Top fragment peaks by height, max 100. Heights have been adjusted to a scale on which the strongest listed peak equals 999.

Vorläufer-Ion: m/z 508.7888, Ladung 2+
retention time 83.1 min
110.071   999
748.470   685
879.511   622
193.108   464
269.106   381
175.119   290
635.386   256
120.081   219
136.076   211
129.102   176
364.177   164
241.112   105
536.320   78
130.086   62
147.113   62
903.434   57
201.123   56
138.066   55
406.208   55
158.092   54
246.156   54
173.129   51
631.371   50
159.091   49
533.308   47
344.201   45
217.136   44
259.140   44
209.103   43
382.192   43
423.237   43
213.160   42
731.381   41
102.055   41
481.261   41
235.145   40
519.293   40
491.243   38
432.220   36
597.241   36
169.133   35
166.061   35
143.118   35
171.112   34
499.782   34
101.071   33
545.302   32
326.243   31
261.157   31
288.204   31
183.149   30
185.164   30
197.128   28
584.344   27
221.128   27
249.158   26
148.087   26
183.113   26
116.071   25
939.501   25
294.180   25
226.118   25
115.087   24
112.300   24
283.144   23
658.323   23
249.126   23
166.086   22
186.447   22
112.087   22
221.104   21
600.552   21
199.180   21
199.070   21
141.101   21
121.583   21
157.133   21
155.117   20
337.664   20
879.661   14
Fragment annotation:
- 110.071: immonium H
- 112.087: immonium R-NH3
- 120.081: immonium F
- 158.092: y1-NH3
- 175.119: y1
- 185.164: int(IV-CO)
- 213.160: int(IV)
- 241.112: a2
- 259.140: y2-NH3
- 261.157: int(LF)
- 269.106: b2
- 326.243: int(IVL)
- 344.201: int(MIV)
- 364.177: b3-H2O
- 382.192: b3
- 406.208: y3-NH3
- 423.237: y3
- 481.261: b4
- 499.782: prec-H2O^2
- 519.293: y4-NH3
- 536.320: y4
- 635.386: y5
- 748.470: y6
- 879.511: y7
Call: HMIVLFTR
P(correct): 99%
Alternative assignments: nothing close
Calculated monoisotopic mass: 1015.5637 Da | Precursor mass error: -0.6 ppm | Backbone bonds with an ion: 6 of 7 | Neutral mass: 1015.563 Da | Residues the ladder does not order: F6-T7

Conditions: The biological material was derived from Mus musculus. The sample: genotype: wild type; material: spleen; extract: integral membrane fraction (carbonate-extracted); time: adult. Digested with trypsin.